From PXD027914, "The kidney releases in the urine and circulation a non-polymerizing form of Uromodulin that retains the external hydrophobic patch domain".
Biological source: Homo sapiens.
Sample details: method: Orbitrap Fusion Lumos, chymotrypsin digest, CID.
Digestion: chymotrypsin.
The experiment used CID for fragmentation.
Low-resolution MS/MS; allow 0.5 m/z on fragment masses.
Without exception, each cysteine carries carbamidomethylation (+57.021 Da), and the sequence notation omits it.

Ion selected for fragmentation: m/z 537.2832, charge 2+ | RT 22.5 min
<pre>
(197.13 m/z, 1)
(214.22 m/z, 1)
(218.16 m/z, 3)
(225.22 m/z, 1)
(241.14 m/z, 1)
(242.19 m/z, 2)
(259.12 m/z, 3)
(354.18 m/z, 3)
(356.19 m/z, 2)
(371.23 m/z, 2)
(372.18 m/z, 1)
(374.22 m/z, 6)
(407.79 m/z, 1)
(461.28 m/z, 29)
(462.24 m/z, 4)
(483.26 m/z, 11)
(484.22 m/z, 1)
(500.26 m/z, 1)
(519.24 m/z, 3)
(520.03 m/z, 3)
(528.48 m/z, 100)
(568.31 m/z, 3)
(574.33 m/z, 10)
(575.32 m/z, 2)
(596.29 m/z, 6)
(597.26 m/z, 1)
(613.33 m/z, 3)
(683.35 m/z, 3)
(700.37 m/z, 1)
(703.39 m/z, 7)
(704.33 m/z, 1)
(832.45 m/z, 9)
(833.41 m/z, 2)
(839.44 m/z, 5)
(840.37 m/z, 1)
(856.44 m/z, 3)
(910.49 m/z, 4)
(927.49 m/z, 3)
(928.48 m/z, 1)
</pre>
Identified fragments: 218.16 [y2+] | 374.22 [y3+] | 461.28 [y4+] | 574.33 [y5+] | 703.39 [y6+] | 832.45 [y7+] | 242.19 [b2+] | 500.26 [b4+] | 613.33 [b5+] | 700.37 [b6+] | 856.44 [b7+] | 354.18 [b3-NH3+] | 483.26 [b4-NH3+] | 596.29 [b5-NH3+] | 683.35 [b6-NH3+] | 839.44 [b7-NH3+] | 910.49 [b8-NH3+] | 528.48 [precursor-H2O++] | 462.24 [y4+ M+1] | 484.22 [b4-NH3+ M+1] | 575.32 [y5+ M+1] | 597.26 [b5-NH3+ M+1] | 704.33 [y6+ M+1] | 833.41 [y7+ M+1] | 840.37 [b7-NH3+ M+1]
ID: QLEEISRAQ
ID confidence: confident, 99%
Modifications: none; Molecular formula: C44H76N14O17; Precursor mass error: +0.5 ppm; Protein's organism: Homo sapiens; Neutral mass: 1072.552 Da; Order taken from the database: Q1-L2, A8-Q9